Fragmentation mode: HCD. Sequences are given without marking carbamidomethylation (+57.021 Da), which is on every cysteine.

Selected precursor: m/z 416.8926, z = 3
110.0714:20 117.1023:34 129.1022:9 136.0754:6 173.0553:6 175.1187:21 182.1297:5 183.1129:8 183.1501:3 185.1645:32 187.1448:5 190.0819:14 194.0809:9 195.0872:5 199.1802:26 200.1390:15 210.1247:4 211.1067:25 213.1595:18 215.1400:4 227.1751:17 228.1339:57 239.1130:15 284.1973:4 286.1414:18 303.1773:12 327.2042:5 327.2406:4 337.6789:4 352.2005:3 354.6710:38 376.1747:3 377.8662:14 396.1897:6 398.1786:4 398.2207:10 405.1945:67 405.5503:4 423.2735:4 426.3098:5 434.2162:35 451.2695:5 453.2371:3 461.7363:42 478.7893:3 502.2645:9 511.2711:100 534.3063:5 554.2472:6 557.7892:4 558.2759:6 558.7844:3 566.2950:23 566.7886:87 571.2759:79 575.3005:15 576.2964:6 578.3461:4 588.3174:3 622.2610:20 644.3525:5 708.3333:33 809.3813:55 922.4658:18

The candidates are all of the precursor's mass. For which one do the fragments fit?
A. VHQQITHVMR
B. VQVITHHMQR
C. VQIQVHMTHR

Choice B (VQVITHHMQR). Totals of matched b and y ions: 2 for A, 15 for B and 4 for C.

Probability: 99%
Peaks accounted for: [(175.1187, "y1"), (303.1773, "y2"), (434.2162, "y3"), (571.2759, "y4"), (286.1414, "y4(2+)"), (708.3333, "y5"), (354.6710, "y5(2+)"), (809.3813, "y6"), (405.1945, "y6(2+)"), (922.4658, "y7"), (461.7363, "y7(2+)"), (511.2711, "y8(2+)"), (575.3005, "y9(2+)"), (228.1339, "b2"), (327.2042, "b3"), (554.2472, "y4-NH3"), (396.1897, "y6-H2O(2+)"), (502.2645, "y8-H2O(2+)"), (566.2950, "y9-H2O(2+)"), (566.7886, "y9-NH3(2+)"), (210.1247, "b2-H2O"), (211.1067, "b2-NH3"), (200.1390, "a2"), (185.1645, "int VI-CO"), (187.1448, "int IT-CO"), (213.1595, "int VI"), (215.1400, "int IT"), (239.1130, "int TH"), (376.1747, "int THH"), (110.0714, "Imm-H")]